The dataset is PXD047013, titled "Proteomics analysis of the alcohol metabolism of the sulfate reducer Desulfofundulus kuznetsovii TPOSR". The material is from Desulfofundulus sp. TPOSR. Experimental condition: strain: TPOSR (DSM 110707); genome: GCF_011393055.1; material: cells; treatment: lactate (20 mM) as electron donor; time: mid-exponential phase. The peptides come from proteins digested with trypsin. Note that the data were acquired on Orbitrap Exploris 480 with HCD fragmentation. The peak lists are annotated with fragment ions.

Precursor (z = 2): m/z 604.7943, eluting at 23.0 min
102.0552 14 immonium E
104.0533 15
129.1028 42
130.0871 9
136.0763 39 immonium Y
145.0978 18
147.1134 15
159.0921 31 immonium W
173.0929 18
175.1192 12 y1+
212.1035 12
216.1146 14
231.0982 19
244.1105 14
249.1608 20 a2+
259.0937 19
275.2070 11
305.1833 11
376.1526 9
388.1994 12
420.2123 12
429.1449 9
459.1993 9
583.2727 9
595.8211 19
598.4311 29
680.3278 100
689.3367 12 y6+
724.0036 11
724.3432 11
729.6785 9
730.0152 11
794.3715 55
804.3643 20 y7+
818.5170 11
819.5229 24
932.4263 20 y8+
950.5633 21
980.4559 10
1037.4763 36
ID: LYQDAEWAGR, 90%
Modified residues: none; Elemental formula: C54H77N15O17; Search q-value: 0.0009; Protein: GTPase Der (der, A0A1M6HI65)